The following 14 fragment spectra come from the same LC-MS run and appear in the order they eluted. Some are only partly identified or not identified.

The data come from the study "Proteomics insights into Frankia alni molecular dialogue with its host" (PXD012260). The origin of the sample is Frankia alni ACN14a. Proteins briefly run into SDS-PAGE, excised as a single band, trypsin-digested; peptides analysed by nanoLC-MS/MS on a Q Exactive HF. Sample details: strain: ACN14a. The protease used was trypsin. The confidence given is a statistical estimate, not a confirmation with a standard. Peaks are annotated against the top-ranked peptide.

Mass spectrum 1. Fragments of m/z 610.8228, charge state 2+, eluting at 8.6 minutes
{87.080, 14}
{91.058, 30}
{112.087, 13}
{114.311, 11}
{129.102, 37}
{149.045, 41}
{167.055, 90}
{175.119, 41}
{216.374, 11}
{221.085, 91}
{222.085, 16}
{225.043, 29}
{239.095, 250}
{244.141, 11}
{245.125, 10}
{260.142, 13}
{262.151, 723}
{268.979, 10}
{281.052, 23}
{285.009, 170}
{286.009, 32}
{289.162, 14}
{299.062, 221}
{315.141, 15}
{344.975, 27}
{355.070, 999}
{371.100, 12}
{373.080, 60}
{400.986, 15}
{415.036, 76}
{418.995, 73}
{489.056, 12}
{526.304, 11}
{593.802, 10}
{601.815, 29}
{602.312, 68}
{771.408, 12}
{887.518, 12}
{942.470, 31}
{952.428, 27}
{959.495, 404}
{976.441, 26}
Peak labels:
y1 175.119
y2 262.151
b8 959.495
y2-H2O 244.141
y2-NH3 245.125
y8-NH3 976.441
b8-NH3 942.470
prec-H2O++ 601.815
prec-NH3++ 602.312
imm(R-NH3) 112.087
Best hit: KVAERYPDSR (confidence 0.60)

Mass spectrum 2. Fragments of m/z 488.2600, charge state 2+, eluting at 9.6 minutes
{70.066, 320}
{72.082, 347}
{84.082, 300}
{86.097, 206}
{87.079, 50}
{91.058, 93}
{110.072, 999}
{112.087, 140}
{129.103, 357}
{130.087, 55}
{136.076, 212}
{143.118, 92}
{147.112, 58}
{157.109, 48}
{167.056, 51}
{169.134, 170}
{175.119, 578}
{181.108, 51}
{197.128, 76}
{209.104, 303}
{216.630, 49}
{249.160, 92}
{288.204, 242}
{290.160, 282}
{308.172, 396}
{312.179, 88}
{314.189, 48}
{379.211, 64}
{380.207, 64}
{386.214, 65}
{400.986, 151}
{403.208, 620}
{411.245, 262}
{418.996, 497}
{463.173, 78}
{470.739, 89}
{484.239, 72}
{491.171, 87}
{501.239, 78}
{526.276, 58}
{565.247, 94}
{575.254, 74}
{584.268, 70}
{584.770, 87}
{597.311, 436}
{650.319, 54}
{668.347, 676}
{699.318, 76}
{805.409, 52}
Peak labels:
y1 175.119
y2 312.179
y3 411.245
y4 526.276
y5 597.311
y6 668.347
y7 805.409
y7++ 403.208
b3 308.172
b4 379.211
y1-H2O 157.109
b3-H2O 290.160
a2 143.118
internal HA-CO 181.108
internal HA 209.104
imm(V) 72.082
imm(L/I) 86.097
imm(H) 110.072
imm(R-NH3) 112.087
Best hit: GLHAADVHR (confidence 0.99)
Calculated mass: 974.5046 Da
Share of listed intensity explained: 60%
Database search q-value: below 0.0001
From protein: Winged helix DNA-binding domain-containing protein (FRAAL1614, Q0RQA7)
Organism: Frankia alni
Residues the ladder does not order: G1-L2

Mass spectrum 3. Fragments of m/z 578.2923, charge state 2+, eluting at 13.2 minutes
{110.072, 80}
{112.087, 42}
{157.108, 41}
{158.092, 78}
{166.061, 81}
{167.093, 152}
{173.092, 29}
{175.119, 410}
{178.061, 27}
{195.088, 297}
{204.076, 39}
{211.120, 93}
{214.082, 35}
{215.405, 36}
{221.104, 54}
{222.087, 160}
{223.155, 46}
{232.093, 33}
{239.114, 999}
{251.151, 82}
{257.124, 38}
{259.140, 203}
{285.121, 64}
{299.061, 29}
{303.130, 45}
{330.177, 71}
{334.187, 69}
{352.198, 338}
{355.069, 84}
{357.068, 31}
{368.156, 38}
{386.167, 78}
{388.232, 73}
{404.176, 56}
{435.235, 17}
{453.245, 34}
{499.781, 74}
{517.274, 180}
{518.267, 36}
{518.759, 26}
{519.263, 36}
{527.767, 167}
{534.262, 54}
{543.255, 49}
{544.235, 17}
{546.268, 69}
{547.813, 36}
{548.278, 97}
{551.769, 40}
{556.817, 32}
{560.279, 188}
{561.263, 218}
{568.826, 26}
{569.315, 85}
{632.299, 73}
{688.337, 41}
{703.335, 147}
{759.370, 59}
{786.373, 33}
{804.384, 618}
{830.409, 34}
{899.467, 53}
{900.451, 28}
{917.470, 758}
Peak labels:
y1 175.119
y4 388.232
y5 517.274
y5++ 259.140
y6 632.299
y7 703.335
y8 804.384
y9 917.470
y10++ 527.767
b2 239.114
b3 352.198
b4 453.245
y1-H2O 157.108
y1-NH3 158.092
y8-H2O 786.373
y9-H2O 899.467
y9-NH3 900.451
y10-H2O++ 518.759
b2-H2O 221.104
b3-H2O 334.187
b4-H2O 435.235
a2 211.120
internal TA 173.092
internal HL-CO 223.155
internal HL 251.151
imm(H) 110.072
imm(R-NH3) 112.087
Best hit: THLTADEAAAR (confidence 0.99)
Calculated mass: 1154.5680 Da
Share of listed intensity explained: 65%
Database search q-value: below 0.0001
From protein: Glutamate decarboxylase (gadB, Q0RTP2)
Organism: Frankia alni
Residues the ladder does not order: none

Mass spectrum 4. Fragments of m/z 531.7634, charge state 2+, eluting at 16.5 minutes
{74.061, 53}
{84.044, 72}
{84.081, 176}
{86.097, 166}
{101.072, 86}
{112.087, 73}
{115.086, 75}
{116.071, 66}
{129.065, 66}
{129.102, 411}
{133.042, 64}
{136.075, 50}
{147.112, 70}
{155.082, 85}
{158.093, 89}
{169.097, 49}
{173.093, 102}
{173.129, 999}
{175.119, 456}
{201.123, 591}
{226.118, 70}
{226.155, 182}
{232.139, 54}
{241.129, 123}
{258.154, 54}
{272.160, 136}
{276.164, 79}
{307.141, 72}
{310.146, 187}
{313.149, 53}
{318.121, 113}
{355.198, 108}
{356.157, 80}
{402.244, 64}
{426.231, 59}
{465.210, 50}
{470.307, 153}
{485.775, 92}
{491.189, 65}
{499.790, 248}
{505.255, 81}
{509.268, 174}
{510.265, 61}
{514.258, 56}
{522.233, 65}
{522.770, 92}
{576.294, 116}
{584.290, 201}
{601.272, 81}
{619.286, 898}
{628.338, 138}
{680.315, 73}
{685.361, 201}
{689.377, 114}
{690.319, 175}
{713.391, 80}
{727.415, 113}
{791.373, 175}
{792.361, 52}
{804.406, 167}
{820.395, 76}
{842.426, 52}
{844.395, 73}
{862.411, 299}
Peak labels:
y1 147.112
y2 307.141
y4 465.210
y5 522.233
y6 619.286
y6++ 310.146
y7 690.319
y8 791.373
y9 862.411
b2 201.123
b3 272.160
y1-H2O 129.102
y6-H2O 601.272
y9-H2O 844.395
b4-H2O 355.198
b5-H2O 426.231
a2 173.129
internal PG 155.082
internal AP 169.097
internal AT 173.093
internal APG 226.118
internal PGGT 313.149
imm(T) 74.061
imm(K-NH3) 84.081
imm(L/I) 86.097
imm(C(cam)) 133.042
Best hit: SLATAPGGTC[+57.0215]K (confidence 0.90)
Calculated mass: 1061.5175 Da
Share of listed intensity explained: 56%
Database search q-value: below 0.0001
From protein: Uncharacterized protein (FRAAL1218, Q0RRE0)
Organism: Frankia alni
Residues the ladder does not order: S1-L2, G8-T9
Apparently also in the isolation window: TRDLAAVC[+57.0215]R (2+, m/z 531.28): y1 175.119, b2 258.154, y4 505.255, y5 576.294, b6 628.338, y6 689.377, y7 804.406

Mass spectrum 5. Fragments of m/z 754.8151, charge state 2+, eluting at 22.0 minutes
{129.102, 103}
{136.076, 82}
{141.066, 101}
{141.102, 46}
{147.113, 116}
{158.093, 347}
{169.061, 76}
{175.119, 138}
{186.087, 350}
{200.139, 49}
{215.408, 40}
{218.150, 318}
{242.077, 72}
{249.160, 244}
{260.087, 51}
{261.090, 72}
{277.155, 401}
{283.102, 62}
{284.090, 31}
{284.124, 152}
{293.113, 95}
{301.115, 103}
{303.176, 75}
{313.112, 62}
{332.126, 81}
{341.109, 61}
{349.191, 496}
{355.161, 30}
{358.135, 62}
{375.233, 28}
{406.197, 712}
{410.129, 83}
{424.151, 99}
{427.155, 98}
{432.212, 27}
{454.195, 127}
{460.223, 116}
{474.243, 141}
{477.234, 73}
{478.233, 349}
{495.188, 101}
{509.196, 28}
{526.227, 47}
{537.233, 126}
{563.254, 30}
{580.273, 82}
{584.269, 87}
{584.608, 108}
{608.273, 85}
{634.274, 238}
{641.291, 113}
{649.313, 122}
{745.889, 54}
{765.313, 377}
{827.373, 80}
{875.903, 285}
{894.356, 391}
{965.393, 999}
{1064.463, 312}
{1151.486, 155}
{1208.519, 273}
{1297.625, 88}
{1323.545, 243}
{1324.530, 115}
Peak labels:
y1 175.119
y3 303.176
y5 474.243
y6 634.274
y7 765.313
y8 894.356
y9 965.393
y10 1064.463
y11 1151.486
y12 1208.519
y13 1323.545
b2 186.087
b3 301.115
b4 358.135
b2-NH3 169.061
b3-H2O 283.102
b3-NH3 284.090
b4-NH3 341.109
b5-H2O 427.155
b6-H2O 526.227
a2 158.093
internal DGS-H2O 242.077
internal DGS 260.087
internal EM 261.090
internal AEM 332.126
Best hit: NADGSVAEMC[+57.0215]GNGAR (confidence 0.99)
Calculated mass: 1507.6144 Da
Share of listed intensity explained: 47%
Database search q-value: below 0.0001
From protein: Diaminopimelate epimerase (dapF, Q0RDX7)
Organism: Frankia alni
Residues the ladder does not order: N1-A2, G11-N12, G13-A14

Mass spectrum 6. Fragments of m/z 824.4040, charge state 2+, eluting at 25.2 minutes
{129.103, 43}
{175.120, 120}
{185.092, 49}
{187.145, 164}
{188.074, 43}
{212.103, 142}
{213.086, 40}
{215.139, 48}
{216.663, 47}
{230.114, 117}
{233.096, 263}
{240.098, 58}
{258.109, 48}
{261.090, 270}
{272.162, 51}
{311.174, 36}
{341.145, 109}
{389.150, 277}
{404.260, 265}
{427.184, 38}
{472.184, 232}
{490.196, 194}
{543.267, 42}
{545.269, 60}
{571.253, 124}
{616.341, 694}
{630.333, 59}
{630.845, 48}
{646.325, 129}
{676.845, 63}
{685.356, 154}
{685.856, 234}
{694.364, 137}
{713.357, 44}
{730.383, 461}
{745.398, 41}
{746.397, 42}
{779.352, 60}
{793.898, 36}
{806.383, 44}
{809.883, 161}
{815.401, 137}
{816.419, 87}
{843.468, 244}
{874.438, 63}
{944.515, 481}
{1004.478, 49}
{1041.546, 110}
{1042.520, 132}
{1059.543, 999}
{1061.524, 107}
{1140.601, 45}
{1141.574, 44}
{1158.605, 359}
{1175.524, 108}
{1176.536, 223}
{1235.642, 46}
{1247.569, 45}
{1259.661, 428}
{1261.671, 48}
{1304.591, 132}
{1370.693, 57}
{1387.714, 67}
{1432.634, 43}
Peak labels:
y3 404.260
y5 616.341
y6 730.383
y7 843.468
y8 944.515
y9 1059.543
y10 1158.605
y11 1259.661
y11++ 630.333
y12 1387.714
y12++ 694.364
b2 261.090
b3 389.150
b4 490.196
y1-H2O 129.103
y6-NH3 713.357
y9-NH3 1042.520
y10-H2O 1140.601
y12-NH3 1370.693
y12-H2O++ 685.356
b4-H2O 472.184
b5-H2O 571.253
a2 233.096
prec-H2O++ 815.401
internal PD-CO 185.092
internal NP 212.103
internal PD 213.086
internal QT 230.114
internal EQ-H2O 240.098
internal EQ 258.109
y12-H2O++ isotope 685.856
Best hit: MEQTVDTLNPDRTK (confidence 0.99)
Calculated mass: 1646.7934 Da
Share of listed intensity explained: 73%
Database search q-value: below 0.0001
From protein: Polyribonucleotide nucleotidyltransferase (pnp, Q0RDT1)
Organism: Frankia alni
Residues the ladder does not order: M1-E2, P10-D11, R12-K14
Apparently also in the isolation window: TLGAGADGEEVTAQNGR (2+, m/z 823.39): y1 175.120, b2 215.139, b3 272.162, y6 646.325, y7 745.398, y8 874.438, y11 1175.524

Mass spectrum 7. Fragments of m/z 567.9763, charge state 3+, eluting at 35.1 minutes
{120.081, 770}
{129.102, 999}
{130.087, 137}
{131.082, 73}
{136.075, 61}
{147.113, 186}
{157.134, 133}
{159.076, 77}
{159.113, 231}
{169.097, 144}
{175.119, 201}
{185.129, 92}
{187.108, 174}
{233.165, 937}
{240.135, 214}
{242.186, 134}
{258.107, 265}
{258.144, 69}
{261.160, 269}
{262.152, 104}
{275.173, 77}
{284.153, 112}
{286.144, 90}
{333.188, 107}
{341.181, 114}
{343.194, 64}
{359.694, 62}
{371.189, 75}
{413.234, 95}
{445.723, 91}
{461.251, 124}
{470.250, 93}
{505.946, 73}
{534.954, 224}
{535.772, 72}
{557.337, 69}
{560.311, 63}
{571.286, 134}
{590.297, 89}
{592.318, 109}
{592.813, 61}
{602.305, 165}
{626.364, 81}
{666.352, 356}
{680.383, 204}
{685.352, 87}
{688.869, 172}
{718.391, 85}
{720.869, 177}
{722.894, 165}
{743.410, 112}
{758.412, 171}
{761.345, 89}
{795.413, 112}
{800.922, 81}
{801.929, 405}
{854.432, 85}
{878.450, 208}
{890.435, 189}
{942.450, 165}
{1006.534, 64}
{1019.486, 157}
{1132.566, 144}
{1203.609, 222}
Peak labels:
y1 147.113
y3 275.173
y4 461.251
y5 590.297
y6 718.391
y6++ 359.694
y8 890.435
y8++ 445.723
y9 1019.486
y10 1132.566
y11 1203.609
y11++ 602.305
y12++ 666.352
y13++ 722.894
y14++ 758.412
y14+++ 505.946
y15++ 801.929
y15+++ 534.954
b2 187.108
b3 258.144
y1-H2O 129.102
y1-NH3 130.087
b2-H2O 169.097
b3-H2O 240.135
a2 159.113
Best hit: VSALKALEGDKEWGAK (confidence 0.99)
Calculated mass: 1700.9097 Da
Share of listed intensity explained: 45%
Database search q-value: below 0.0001
From protein: Elongation factor Tu (tuf, Q0RRS3)
Organism: Frankia alni
Residues the ladder does not order: G9-D10, G14-A15
Apparently also in the isolation window: FIAADLKM[+15.9949]DIPHSAR (3+, m/z 567.63): y1 175.119, b2 261.160, y3 333.188, y4 470.250, y6 680.383, y7 795.413, y8 942.450

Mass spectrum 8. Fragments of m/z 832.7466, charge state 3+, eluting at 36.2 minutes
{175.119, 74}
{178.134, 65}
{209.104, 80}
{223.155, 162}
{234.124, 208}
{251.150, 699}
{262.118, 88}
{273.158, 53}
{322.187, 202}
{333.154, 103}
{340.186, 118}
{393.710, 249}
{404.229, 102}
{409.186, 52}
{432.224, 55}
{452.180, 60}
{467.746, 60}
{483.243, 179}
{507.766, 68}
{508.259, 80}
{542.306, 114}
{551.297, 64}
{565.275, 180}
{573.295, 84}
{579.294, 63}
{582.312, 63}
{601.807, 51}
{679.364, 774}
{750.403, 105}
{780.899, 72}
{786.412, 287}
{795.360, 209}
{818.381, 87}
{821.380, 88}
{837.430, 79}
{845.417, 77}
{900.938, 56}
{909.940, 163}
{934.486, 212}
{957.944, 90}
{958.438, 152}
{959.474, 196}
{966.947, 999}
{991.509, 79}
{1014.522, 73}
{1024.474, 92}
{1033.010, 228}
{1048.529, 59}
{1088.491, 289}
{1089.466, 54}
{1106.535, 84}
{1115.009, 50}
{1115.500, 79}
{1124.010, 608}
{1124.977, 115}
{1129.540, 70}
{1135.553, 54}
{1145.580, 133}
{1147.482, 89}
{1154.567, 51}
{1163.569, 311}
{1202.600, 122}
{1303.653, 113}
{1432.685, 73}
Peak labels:
y5 483.243
y6 582.312
y7 679.364
y7++ 340.186
y8 750.403
y9 837.430
y10 934.486
y10++ 467.746
y11 991.509
y12 1048.529
y13 1145.580
y13++ 573.295
y14 1202.600
y14++ 601.807
y15 1303.653
y16 1432.685
y17++ 780.899
y18++ 845.417
y19++ 909.940
y20++ 959.474
y21++ 1033.010
y22++ 1106.535
y24++ 1163.569
b5 432.224
b6 579.294
y24-H2O++ 1154.567
a5 404.229
a6 551.297
internal GGF 262.118
internal GGFF 409.186
Best hit: AVGGFFVEEKETGPGGPSAPVGGGRH (confidence 0.99)
Calculated mass: 2495.2193 Da
Share of listed intensity explained: 40%
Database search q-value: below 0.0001
From protein: Cytochrome bc1 complex cytochrome b subunit (qcrB, Q0RFJ4)
Organism: Frankia alni
Residues the ladder does not order: A1-V2, G22-H26

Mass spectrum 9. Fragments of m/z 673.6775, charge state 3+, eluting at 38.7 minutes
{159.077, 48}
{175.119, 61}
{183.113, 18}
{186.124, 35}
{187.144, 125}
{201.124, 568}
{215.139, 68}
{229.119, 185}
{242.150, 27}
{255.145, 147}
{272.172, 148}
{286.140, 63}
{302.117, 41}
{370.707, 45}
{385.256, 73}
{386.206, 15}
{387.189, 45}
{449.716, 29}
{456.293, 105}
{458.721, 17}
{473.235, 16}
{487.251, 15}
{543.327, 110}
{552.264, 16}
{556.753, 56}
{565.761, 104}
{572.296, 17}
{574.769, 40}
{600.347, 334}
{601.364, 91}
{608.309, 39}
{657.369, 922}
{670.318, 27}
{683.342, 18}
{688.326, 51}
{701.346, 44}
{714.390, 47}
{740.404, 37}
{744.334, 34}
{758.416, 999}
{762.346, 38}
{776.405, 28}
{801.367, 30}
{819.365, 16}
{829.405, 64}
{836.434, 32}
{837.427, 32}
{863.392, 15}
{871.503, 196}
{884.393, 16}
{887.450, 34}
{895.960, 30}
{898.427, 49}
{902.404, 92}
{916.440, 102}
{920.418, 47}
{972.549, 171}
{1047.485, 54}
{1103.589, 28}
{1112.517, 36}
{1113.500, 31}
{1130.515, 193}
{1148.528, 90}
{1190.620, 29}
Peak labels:
y1 175.119
y2 272.172
y3 385.256
y4 456.293
y5 543.327
y6 600.347
y7 657.369
y8 758.416
y9 871.503
y10 972.549
y11 1103.589
y12 1190.620
y18++ 895.960
b2 229.119
b3 286.140
b4 387.189
b7 701.346
b8 829.405
b9 916.440
b9++ 458.721
b10 1047.485
b11 1148.528
b11++ 574.769
y2-NH3 255.145
y8-H2O 740.404
y8-H2O++ 370.707
y18-NH3++ 887.450
b7-H2O 683.342
b9-H2O 898.427
b9-H2O++ 449.716
b11-H2O 1130.515
b11-H2O++ 565.761
a2 201.124
internal GT 159.077
internal GK 186.124
internal TI-CO 187.144
internal TI 215.139
internal KEQ 386.206
internal KEQS 473.235
Best hit: DLGTGKEQSMTITGGSALPR (confidence 0.99)
Calculated mass: 2018.0103 Da
Share of listed intensity explained: 86%
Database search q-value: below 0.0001
From protein: Chaperone protein DnaK (dnaK, Q0RBC4)
Organism: Frankia alni
Residues the ladder does not order: D1-L2, G5-E7

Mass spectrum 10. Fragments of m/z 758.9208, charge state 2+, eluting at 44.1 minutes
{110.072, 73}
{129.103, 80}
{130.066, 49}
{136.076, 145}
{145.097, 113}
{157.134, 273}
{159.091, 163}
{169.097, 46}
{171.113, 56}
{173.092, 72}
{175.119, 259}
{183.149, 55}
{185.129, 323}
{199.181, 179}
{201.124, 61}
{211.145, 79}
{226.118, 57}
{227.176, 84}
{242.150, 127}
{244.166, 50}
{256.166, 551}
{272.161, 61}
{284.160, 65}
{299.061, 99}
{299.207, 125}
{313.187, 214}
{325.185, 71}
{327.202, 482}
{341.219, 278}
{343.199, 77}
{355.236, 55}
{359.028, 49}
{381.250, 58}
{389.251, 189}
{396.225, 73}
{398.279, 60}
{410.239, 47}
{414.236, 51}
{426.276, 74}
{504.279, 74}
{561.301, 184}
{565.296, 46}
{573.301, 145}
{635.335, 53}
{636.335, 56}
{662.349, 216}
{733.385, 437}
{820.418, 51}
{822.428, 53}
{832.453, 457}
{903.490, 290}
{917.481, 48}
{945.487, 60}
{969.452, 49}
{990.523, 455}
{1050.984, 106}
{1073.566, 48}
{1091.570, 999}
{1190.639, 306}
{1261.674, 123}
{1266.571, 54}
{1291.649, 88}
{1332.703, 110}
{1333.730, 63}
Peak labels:
y1 175.119
y3 389.251
y4 504.279
y5 561.301
y6 662.349
y7 733.385
y8 832.453
y9 903.490
y10 990.523
y11 1091.570
y12 1190.639
y13 1261.674
y14 1332.703
b2 185.129
b3 256.166
b4 327.202
b5 426.276
y11-H2O 1073.566
a2 157.134
a4 299.207
a5 398.279
internal AT-CO 145.097
internal AV 171.113
internal AT 173.092
internal VT 201.124
internal AAV 242.150
internal AVT 272.161
internal AAVT 343.199
internal IAAV 355.236
Best hit: AIAAVTSAVATGDLTR (confidence 0.99)
Calculated mass: 1515.8257 Da
Share of listed intensity explained: 69%
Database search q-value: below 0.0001
From protein: Circadian input-output histidine kinase CikA (FRAAL6455, Q0RBV2)
Organism: Frankia alni
Residues the ladder does not order: A1-I2, L14-T15

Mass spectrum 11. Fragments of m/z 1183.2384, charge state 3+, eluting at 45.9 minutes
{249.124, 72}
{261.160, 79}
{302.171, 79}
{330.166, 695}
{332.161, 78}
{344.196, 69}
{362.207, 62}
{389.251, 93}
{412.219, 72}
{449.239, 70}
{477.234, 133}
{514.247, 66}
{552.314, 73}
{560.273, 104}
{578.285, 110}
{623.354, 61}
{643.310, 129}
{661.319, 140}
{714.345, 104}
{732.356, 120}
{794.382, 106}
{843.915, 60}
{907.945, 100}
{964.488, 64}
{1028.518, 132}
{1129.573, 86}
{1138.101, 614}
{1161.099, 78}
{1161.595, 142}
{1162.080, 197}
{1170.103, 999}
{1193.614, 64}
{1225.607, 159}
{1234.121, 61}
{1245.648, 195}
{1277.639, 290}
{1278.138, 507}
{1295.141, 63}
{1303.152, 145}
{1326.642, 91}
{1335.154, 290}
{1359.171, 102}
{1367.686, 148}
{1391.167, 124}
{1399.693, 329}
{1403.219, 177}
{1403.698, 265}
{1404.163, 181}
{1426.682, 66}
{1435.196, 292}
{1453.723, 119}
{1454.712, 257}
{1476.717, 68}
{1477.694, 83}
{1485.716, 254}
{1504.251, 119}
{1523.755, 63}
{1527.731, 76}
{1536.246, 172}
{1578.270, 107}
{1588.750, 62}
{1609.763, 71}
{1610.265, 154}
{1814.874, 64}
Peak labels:
y3 389.251
y4 552.314
y5 623.354
y13++ 794.382
y14++ 843.915
y15 1814.874
y15++ 907.945
y16++ 964.488
y17++ 1028.518
y20++ 1170.103
y21++ 1234.121
y22++ 1277.639
y23++ 1335.154
y24++ 1399.693
y25++ 1435.196
y26++ 1485.716
y27++ 1536.246
y28++ 1609.763
b3 330.166
b4 477.234
b5 578.285
y13-CH4SO 1523.755
y20-CH4SO++ 1138.101
y20-H2O++ 1161.099
y20-NH3++ 1161.595
y21-NH3++ 1225.607
y22-CH4SO++ 1245.648
y23-CH4SO++ 1303.152
y23-NH3++ 1326.642
y24-NH3++ 1391.167
y25-NH3++ 1426.682
y26-CH4SO++ 1453.723
y26-H2O++ 1476.717
y27-CH4SO++ 1504.251
y27-NH3++ 1527.731
b5-H2O 560.273
b6-H2O 661.319
b7-H2O 732.356
a3 302.171
a4 449.239
internal FT 249.124
internal IF 261.160
internal IFT-H2O 344.196
internal IFT 362.207
internal QPSV 412.219
y22++ isotope 1278.138
y28++ isotope 1610.265
Best hit: SEIFTTAEDSQPSVQIQVFQGEREM[+15.9949]AAYNKK (confidence 0.99)
Calculated mass: 3546.6937 Da
Share of listed intensity explained: 79%
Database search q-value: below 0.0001
From protein: Chaperone protein DnaK (dnaK, Q0RBC4)
Organism: Frankia alni
Residues the ladder does not order: S1-I3, P12-V14, F19-A26, N29-K31

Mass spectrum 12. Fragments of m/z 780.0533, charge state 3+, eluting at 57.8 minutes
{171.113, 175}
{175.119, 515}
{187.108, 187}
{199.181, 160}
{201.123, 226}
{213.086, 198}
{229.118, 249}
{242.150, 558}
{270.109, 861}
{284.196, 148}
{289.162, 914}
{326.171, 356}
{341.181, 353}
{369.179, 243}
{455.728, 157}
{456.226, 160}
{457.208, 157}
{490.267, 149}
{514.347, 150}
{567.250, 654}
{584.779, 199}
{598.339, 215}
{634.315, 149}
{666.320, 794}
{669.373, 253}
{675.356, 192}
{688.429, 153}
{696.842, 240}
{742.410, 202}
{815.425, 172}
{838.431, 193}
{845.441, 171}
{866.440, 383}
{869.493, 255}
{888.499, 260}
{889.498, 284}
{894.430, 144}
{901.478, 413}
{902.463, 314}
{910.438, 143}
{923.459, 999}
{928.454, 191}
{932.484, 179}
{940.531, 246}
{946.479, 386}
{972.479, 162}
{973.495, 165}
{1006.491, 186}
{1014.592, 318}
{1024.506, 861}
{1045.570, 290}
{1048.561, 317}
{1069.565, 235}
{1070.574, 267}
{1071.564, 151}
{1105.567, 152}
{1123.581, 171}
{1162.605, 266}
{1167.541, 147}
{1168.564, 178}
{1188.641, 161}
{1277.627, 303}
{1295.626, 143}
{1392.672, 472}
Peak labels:
y1 175.119
y2 289.162
y4 567.250
y5 666.320
y7 866.440
y8 923.459
y9 1024.506
y10 1123.581
y12 1295.626
y13 1392.672
y13++ 696.842
b2 242.150
b4 490.267
b7 815.425
b8 946.479
y9-H2O 1006.491
y10-H2O 1105.567
y12-H2O 1277.627
b8-H2O 928.454
internal VT 201.123
internal PD 213.086
internal DL 229.118
internal PGD 270.109
internal PDL 326.171
internal PGDV 369.179
Best hit: LQFTPDLMPGDVTGSLVYDNR (confidence 0.99)
Calculated mass: 2337.1311 Da
Share of listed intensity explained: 56%
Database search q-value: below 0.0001
From protein: Regulatory protein (FRAAL1298, Q0RR63)
Organism: Frankia alni
Residues the ladder does not order: L1-Q2, F3-T4, P5-L7, G10-D11, S15-L16, Y18-D19

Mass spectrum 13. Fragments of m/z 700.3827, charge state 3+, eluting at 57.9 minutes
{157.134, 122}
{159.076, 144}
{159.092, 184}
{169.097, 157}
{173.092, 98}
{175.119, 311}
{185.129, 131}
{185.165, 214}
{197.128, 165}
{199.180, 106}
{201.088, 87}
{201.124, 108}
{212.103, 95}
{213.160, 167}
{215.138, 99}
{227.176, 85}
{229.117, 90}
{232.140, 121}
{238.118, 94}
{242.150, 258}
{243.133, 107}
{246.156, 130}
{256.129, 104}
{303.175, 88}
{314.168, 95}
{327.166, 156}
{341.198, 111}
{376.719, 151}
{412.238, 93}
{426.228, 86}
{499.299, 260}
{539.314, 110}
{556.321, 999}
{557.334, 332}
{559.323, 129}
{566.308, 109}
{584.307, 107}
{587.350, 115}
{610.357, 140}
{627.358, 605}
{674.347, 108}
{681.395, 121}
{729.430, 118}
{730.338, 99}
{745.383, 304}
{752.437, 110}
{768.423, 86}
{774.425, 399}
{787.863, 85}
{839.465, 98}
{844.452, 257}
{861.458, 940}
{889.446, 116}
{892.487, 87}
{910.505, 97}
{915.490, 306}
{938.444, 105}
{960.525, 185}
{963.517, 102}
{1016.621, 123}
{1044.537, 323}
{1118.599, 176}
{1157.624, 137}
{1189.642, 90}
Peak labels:
y1 175.119
y2 232.140
y3 303.175
y5 499.299
y6 556.321
y7 627.358
y8 774.425
y9 861.458
y10 960.525
y12 1118.599
y13 1189.642
b2 159.076
b3 256.129
b4 327.166
b7 584.307
b9 768.423
b10 839.465
b11 910.505
y11-NH3 1044.537
b3-H2O 238.118
b11-H2O 892.487
b12-H2O 963.517
internal LA-CO 157.134
internal PA 169.097
internal LA 185.129
internal VL-CO 185.165
internal PV 197.128
internal TV 201.124
internal VL 213.160
Best hit: ASPASAVLAAAAGTVSFAGPVAGR (confidence 0.99)
Calculated mass: 2098.1171 Da
Share of listed intensity explained: 58%
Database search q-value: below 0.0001
From protein: Peptidase (Partial match) (FRAAL5781, Q0RDQ3)
Organism: Frankia alni
Residues the ladder does not order: A1-S2, S5-V7, L8-A9, G13-T14, P20-V21

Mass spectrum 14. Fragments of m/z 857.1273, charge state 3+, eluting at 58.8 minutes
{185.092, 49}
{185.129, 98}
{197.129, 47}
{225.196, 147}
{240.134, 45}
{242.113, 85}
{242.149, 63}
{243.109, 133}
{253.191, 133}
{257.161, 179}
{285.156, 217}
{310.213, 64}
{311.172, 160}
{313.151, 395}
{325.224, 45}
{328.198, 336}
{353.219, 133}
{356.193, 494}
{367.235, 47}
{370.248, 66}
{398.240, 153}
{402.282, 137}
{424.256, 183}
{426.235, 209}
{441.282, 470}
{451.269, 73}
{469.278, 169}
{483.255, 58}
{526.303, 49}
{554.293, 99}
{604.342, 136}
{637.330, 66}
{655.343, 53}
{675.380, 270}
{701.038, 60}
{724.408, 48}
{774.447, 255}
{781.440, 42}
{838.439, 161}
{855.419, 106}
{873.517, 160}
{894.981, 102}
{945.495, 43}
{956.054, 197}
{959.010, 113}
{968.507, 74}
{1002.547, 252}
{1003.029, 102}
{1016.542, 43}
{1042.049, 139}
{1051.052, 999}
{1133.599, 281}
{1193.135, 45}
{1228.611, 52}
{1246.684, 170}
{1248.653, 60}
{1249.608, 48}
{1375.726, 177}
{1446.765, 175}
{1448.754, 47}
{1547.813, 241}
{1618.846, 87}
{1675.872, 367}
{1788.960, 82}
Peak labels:
y3 402.282
y5 604.342
y6 675.380
y7 774.447
y8 873.517
y10 1133.599
y11 1246.684
y12 1375.726
y13 1446.765
y14 1547.813
y15 1618.846
y16 1675.872
y16++ 838.439
y17 1788.960
y17++ 894.981
y19++ 959.010
y21++ 1051.052
y25++ 1193.135
b2 185.129
b3 242.149
b5 356.193
b6 469.278
y21-H2O++ 1042.049
b6-H2O 451.269
a5 328.198
a6 441.282
internal PS 185.092
internal PSG 242.113
internal LGGG 285.156
internal PSGA 313.151
internal PSGAI 426.235
internal PSGAIG 483.255
Best hit: ALGGGLPSGAIGATAEIMEVVASDRVK (confidence 0.99)
Calculated mass: 2568.3581 Da
Share of listed intensity explained: 70%
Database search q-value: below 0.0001
From protein: Glutamate-1-semialdehyde aminotransferase (Aminomutase), PLP-dependent (FRAAL6024, Q0RD26)
Organism: Frankia alni
Residues the ladder does not order: A1-L2, P7-S8, G9-A10, M18-E19, S23-D24, R25-K27